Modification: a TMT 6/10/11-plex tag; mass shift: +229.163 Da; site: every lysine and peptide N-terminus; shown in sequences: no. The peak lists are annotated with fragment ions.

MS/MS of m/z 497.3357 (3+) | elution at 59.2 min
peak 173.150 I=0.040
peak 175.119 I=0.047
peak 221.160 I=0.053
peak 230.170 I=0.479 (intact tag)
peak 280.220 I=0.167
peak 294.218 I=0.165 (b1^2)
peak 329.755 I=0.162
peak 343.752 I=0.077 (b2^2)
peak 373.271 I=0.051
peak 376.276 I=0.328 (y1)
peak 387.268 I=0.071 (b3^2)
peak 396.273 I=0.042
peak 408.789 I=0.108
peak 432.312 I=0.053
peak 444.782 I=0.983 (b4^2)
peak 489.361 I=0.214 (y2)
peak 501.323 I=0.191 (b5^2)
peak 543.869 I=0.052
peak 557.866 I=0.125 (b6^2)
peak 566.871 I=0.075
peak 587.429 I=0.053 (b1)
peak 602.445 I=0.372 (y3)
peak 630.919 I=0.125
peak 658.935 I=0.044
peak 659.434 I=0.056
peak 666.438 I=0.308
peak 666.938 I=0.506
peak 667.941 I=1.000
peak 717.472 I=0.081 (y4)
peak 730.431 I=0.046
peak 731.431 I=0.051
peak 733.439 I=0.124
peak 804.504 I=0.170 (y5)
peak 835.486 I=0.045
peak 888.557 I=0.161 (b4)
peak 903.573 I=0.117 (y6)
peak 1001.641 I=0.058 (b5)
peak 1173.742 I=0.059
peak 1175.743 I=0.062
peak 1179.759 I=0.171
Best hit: KVSDLLK 75%; or KVSDLIK 25%
I/L variants: identical fragment masses.
Measured neutral mass: 1488.985 Da

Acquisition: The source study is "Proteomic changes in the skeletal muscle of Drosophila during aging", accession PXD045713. Species sampled: Drosophila melanogaster. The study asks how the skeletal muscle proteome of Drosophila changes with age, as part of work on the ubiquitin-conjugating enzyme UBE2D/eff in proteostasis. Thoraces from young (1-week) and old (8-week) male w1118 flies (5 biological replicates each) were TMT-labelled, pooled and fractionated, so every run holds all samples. Experimental condition: run type: fraction series; strain: w1118; material: thorax (skeletal muscle), male; mixed conditions: age 1 week and 8 weeks; fraction: 10. Proteins were cut into peptides with trypsin. For these measurements the instrument was Orbitrap Fusion and fragmentation was done by HCD.